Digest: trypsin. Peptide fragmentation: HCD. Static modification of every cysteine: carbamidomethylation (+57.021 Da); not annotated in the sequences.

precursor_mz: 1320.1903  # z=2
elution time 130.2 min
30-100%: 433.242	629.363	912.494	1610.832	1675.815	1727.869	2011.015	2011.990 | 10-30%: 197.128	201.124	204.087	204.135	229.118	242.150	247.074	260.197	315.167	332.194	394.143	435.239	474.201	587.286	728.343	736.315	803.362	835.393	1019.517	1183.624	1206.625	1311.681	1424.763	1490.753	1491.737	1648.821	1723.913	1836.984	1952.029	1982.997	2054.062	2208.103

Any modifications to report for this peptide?
The answer is no.

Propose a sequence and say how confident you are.
IDMNLTDLLGELQRDPWPVTQGK
ID confidence: 90%

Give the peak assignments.
197.128: int. PV; 201.124: a2; 204.135: y2; 229.118: b2; 242.150: int. LQ; 247.074: int. DM; 315.167: y3-NH3; 332.194: y3; 433.242: y4; 474.201: b4; 587.286: b5; 629.363: y6; 803.362: b7; 912.494: y8; 1183.624: y10; 1311.681: y11; 1424.763: y12; 1610.832: y14; 1723.913: y15; 1727.869: b15; 1836.984: y16; 1952.029: y17; 1982.997: a17; 2011.015: b17